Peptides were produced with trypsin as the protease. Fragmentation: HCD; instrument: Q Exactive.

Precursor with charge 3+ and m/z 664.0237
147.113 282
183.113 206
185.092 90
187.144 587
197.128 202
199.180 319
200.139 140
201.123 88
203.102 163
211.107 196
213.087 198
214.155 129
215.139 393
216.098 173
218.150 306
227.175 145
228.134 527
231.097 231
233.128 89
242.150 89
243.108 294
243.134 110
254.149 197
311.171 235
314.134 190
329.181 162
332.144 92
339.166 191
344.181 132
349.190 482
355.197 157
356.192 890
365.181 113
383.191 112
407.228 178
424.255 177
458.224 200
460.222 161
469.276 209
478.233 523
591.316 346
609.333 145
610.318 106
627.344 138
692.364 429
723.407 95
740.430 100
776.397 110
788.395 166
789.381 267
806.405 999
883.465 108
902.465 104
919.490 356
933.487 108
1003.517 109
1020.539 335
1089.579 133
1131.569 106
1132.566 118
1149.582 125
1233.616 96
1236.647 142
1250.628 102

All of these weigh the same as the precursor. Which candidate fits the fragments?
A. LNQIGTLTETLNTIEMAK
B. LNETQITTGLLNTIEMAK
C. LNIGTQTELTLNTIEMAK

Answer: A
Matched fragment ions of the b and y series: 16 for A, 11 for B and 11 for C.

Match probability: 99%
Annotated peaks:
806.41 y(7)
356.19 b(3)
187.14 internal TL-CO
228.13 b(2)
478.23 y(4)
349.19 y(3)
692.36 y(6)
215.14 internal TL
919.49 y(8)
591.32 y(5)
1020.54 y(9)
218.15 y(2)
243.11 internal NQ
147.11 y(1)
789.38 y(7)-NH3
311.17 internal TLN-H2O
231.10 internal TE
469.28 b(4)
197.13 internal TL-H2O
458.22 internal ETLN
213.09 internal TE-H2O
211.11 b(2)-NH3
339.17 b(3)-NH3
314.13 internal TET-H2O
216.10 internal NT
788.40 y(7)-H2O
203.10 internal TE-CO
329.18 internal TLN
460.22 y(4)-H2O
609.33 b(6)-H2O
200.14 a(2)
627.34 b(6)
344.18 internal LTE
214.16 internal QI-CO
1149.58 y(10)
1132.57 y(10)-H2O 13C
243.13 internal IE
1003.52 y(9)-NH3
1131.57 y(10)-H2O
610.32 b(6)-NH3
902.47 y(8)-NH3
1250.63 y(11)
740.43 b(7)
723.41 b(7)-NH3
332.14 internal TET
242.15 internal QI
201.12 y(2)-NH3